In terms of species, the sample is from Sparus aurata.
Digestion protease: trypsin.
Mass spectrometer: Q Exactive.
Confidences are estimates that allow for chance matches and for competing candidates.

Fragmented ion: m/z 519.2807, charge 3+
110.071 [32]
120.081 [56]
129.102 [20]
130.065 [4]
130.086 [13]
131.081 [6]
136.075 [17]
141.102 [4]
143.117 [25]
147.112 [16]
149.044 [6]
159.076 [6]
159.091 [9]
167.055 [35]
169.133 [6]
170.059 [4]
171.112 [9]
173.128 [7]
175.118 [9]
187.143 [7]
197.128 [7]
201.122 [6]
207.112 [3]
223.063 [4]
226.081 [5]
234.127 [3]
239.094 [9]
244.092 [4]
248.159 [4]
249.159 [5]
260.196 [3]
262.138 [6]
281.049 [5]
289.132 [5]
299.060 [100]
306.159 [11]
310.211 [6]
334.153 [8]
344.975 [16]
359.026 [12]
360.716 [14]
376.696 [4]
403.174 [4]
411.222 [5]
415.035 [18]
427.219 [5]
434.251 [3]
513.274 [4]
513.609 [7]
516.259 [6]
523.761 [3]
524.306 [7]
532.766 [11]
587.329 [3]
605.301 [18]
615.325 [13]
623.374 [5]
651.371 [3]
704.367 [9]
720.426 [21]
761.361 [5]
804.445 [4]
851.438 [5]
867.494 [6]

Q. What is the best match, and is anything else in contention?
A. RMDLVHTAASVLDK
Match probability: 99%
Runners-up: none found

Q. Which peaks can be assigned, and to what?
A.
110.071 imm H
129.102 y1-H2O+
130.086 y1-NH3+
147.112 y1+
262.138 y2+
376.696 b6++
403.174 b3+
427.219 b7++
513.274 precursor-H2O+++
513.609 precursor-H2O+++ isotope
516.259 b4+
532.766 b10-H2O++
587.329 a5+
615.325 b5+
804.445 y8+

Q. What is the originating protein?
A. U5 small nuclear ribonucleoprotein 200 kDa helicase (SNRNP200, A0A671XRR3), residues 951 to 964.